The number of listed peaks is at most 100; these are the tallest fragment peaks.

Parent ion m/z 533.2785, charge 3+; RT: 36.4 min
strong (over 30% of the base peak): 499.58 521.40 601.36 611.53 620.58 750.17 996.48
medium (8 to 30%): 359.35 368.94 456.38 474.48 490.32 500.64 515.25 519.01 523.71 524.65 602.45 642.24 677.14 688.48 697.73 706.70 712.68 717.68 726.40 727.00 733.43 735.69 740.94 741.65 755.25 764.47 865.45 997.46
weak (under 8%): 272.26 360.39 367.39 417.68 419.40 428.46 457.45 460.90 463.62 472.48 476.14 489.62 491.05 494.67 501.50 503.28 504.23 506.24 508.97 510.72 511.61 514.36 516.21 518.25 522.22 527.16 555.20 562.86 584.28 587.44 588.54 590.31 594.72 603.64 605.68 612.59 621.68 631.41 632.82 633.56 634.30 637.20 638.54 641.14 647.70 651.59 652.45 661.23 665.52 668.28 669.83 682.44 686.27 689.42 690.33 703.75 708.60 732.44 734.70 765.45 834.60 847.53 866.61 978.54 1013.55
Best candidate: VSEREYTMKDLVK [very high]
Mods: none
Molecular formula: C69H116N18O23S
Calculated mass: 1596.8181 Da
Share of listed intensity explained: 53%
Bonds covered: 11 of 12
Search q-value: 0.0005
Measured neutral mass: 1596.814 Da
Annotation: 359.35 -> y3, 474.48 -> y4, 602.45 -> y5, 733.43 -> y6, 834.60 -> y7, 499.58 -> y8(2+), 642.24 -> y10(2+), 706.70 -> y11(2+), 750.17 -> y12(2+), 601.36 -> b5, 764.47 -> b6, 865.45 -> b7, 996.48 -> b8, 562.86 -> b9(2+), 620.58 -> b10(2+), 677.14 -> b11(2+), 726.40 -> b12(2+), 456.38 -> y4-18, 740.94 -> y12-18(2+), 611.53 -> b10-18(2+), 360.39 -> y3 13C, 457.45 -> y4-18 13C, 603.64 -> y5 13C, 765.45 -> b6 13C, 866.61 -> b7 13C, 997.46 -> b8 13C

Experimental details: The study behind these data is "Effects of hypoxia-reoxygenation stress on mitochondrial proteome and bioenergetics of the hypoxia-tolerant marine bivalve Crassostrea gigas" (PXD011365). The specimen is from Magallana gigas. Conditions of this sample: material: gill mitochondria. The sample was digested using trypsin. The experiment used CID for fragmentation. MS2 resolution: low (0.5 m/z tolerance).